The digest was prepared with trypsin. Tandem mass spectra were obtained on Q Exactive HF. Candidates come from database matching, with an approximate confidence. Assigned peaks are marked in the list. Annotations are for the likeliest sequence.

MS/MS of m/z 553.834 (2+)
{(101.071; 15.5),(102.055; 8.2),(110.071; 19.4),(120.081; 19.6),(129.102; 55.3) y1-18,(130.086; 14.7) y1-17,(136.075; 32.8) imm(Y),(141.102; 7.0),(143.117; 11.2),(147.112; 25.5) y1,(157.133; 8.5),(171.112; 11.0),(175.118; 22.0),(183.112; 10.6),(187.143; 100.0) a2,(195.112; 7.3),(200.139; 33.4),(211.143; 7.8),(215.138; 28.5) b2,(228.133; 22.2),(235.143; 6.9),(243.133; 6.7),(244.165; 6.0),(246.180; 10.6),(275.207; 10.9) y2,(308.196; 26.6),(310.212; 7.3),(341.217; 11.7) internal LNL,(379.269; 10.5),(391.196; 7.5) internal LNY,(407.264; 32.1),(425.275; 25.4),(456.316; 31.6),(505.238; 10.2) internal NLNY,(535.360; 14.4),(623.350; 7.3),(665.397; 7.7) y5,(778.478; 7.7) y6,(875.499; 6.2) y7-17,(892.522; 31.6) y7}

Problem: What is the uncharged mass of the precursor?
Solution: The m/z less the proton mass (1.00728), all multiplied by 2, is 1105.653 Da.

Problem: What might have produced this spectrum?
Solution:
* TLNLNYIKK: 0.99